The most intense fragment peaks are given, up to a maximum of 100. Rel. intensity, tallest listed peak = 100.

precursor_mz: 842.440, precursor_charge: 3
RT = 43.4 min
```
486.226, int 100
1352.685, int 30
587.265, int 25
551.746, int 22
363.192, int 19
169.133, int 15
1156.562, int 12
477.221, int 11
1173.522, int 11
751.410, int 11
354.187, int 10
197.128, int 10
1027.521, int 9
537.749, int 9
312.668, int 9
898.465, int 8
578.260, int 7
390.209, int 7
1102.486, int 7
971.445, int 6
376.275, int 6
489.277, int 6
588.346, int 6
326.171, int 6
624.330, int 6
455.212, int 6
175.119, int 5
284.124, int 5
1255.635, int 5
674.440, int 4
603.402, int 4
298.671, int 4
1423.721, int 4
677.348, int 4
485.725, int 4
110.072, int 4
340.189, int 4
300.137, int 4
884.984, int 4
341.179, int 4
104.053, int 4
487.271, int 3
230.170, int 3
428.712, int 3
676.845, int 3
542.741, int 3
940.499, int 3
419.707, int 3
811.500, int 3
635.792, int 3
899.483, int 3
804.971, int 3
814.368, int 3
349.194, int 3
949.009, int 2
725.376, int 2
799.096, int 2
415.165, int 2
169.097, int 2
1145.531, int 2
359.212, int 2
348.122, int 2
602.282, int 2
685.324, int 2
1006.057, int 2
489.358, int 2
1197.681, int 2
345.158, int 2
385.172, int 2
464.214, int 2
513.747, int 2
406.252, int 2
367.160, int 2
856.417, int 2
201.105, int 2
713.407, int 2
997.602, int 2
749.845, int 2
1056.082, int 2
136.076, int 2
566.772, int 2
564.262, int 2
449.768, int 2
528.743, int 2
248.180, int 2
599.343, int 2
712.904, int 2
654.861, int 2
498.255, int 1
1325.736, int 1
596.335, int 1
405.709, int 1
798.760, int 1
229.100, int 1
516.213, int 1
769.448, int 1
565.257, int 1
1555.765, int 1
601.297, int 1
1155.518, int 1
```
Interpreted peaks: y1 +K(+229.16) = 376.28, y2 +I = 489.36, y3 +N = 603.40, y4 +A = 674.44, y5 +H = 811.50, y5^2+ = 406.25, y6^2+ +S = 449.77, y7 +V = 997.60, y9 +AE = 1197.68, y9^2+ = 599.34, y10 +Q = 1325.74, y11^2+ +V = 712.90, y12^2+ +L = 769.45, y13^2+ +A = 804.97, y14^2+ +C(+57.02) = 884.98, y15^2+ +Q = 949.01, y17^2+ +TL = 1056.08, y20^3+ +PAD = 798.76, b2 +MP = 229.10, b3 +A = 300.14, b4 +D = 415.17, b5 +T = 516.21, y10-NH3^2+ = 654.86, y15-NH3^2+ = 940.50, a2 = 201.11, M immonium = 104.05, H immonium = 110.07, intact tag = 230.17, y11^2+ isotope = 713.41, y20^3+ isotope = 799.10
Peptide call: MPADTLQC(+57.02)ALVQAEVSHANIK(+229.16) (90%)
Modifications: carbamidomethylation on C8 and a TMT 6/10/11-plex tag on K21
Molecular formula: C105[13C]4H182N29[15N]O34S2
Share of listed intensity explained: 13%
Bond coverage: 19 of 20
Observed mass: 2524.298 Da
Order taken from the database: A13-E14

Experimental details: Origin (species): Oceanidesulfovibrio marinus. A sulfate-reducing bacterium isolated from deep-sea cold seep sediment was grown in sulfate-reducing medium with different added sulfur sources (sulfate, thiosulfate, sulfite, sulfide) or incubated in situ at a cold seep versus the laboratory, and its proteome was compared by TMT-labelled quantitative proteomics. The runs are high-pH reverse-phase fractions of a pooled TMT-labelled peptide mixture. Recorded for this sample: run type: fraction series; strain: CS1; material: cells. Cleaved with trypsin. Fragmentation: HCD; instrument: Q Exactive Plus.